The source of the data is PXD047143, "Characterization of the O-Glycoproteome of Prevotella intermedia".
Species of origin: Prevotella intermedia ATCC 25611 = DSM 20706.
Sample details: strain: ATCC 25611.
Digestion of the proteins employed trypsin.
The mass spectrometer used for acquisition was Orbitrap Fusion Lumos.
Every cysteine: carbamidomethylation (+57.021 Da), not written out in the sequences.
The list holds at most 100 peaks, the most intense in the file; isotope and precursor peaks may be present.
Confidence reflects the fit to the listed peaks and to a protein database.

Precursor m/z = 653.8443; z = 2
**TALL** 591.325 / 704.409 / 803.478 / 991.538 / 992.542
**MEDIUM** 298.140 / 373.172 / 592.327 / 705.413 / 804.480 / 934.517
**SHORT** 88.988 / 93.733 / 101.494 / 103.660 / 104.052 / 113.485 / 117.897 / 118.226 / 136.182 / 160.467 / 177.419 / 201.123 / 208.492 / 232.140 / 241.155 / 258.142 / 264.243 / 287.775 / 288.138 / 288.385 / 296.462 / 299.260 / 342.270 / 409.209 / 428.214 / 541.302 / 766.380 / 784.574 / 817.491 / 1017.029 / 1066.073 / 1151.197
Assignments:
232.140 y2 +GR
591.325 y5 +PYV
704.409 y6 +L
803.478 y7 +V
934.517 y8 +M
991.538 y9 +G
373.172 b4
298.140 b3-H2O
201.123 internal SI
258.142 internal SIG
288.138 internal GMV
104.052 Imm-M
592.327 y5 iso1
705.413 y6 iso1
804.480 y7 iso1
992.542 y9 iso1
Best match: DSIGMVLPYVGR, probability 99%
PTMs: none | Formula: C58H95N15O17S | Monoisotopic mass: 1305.6751 Da | Backbone bonds with an ion: 6 of 11 | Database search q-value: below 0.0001 | Order taken from the database: D1-I3, P8-V10, G11-R12